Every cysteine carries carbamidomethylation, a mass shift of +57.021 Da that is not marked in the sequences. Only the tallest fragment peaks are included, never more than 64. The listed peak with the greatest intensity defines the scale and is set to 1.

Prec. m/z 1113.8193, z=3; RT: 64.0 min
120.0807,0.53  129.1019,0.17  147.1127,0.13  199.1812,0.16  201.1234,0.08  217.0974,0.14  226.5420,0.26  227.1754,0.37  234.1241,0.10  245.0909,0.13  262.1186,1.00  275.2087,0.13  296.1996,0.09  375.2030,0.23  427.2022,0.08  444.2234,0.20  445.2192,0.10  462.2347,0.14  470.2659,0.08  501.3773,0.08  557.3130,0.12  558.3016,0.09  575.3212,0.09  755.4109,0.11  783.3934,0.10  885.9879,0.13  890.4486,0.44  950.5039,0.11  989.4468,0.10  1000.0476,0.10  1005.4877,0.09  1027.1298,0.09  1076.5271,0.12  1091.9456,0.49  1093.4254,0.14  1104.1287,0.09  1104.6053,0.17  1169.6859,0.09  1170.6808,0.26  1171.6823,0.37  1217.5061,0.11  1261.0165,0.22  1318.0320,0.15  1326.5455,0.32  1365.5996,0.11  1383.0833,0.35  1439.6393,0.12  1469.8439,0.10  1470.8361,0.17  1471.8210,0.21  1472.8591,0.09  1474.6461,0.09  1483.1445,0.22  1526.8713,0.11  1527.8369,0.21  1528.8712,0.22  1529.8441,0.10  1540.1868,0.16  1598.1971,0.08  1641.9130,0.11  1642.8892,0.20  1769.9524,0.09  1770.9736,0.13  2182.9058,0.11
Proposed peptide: FNLSLIMSNHPHECMYCEADGRCELQK
Chance of being right: 0.99
PTMs: only the fixed ones
Monoisotopic mass: 3338.4399 Da
Error: -1.2 ppm
Intensity explained: 58%
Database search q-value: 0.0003
Protein's organism: Fervidobacterium pennivorans
Observed mass: 3338.436 Da
Order not shown by the fragments: F1-N2, N9-H10, P11-Y16, C17-E18, G21-Q26
Fragment ions:
120.0807,0.53[immonium F]  129.1019,0.17[y1-H2O+]  147.1127,0.13[y1+]  199.1812,0.16[LI-CO internal]  201.1234,0.08[LS internal]  217.0974,0.14[unknown]  226.5420,0.26[unknown]  227.1754,0.37[LI internal]  234.1241,0.10[a2+]  245.0909,0.13[b2-NH3+]  262.1186,1.00[b2+]  275.2087,0.13[unknown]  296.1996,0.09[unknown]  375.2030,0.23[b3+]  427.2022,0.08[unknown]  444.2234,0.20[b4-H2O+]  445.2192,0.10[b4-NH3+]  462.2347,0.14[b4+]  470.2659,0.08[unknown]  501.3773,0.08[unknown]  557.3130,0.12[b5-H2O+]  558.3016,0.09[b5-NH3+]  575.3212,0.09[b5+]  755.4109,0.11[unknown]  783.3934,0.10[unknown]  885.9879,0.13[unknown]  890.4486,0.44[y7+]  950.5039,0.11[unknown]  989.4468,0.10[unknown]  1000.0476,0.10[unknown]  1005.4877,0.09[y8+]  1027.1298,0.09[unknown]  1076.5271,0.12[y9+]  1091.9456,0.49[y17++]  1093.4254,0.14[unknown]  1104.1287,0.09[unknown]  1104.6053,0.17[unknown]  1169.6859,0.09[unknown]  1170.6808,0.26[unknown]  1171.6823,0.37[unknown]  1217.5061,0.11[y19++]  1261.0165,0.22[y20++]  1318.0320,0.15[y21-NH3++]  1326.5455,0.32[y21++]  1365.5996,0.11[y11+]  1383.0833,0.35[y22++]  1439.6393,0.12[y23++]  1469.8439,0.10[unknown]  1470.8361,0.17[unknown]  1471.8210,0.21[unknown]  1472.8591,0.09[unknown]  1474.6461,0.09[y24-NH3++]  1483.1445,0.22[y24++]  1526.8713,0.11[unknown]  1527.8369,0.21[unknown]  1528.8712,0.22[unknown]  1529.8441,0.10[unknown]  1540.1868,0.16[unknown]  1598.1971,0.08[unknown]  1641.9130,0.11[unknown]  1642.8892,0.20[unknown]  1769.9524,0.09[unknown]  1770.9736,0.13[unknown]  2182.9058,0.11[y17+]

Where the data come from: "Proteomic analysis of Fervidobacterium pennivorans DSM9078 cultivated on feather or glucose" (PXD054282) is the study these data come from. The biological source of the sample is Fervidobacterium pennivorans DSM 9078. Sample conditions: strain: DSM 9078; genome: CP003260. Proteolytic enzyme: trypsin. Measurements were performed with Orbitrap Exploris 480 as the instrument.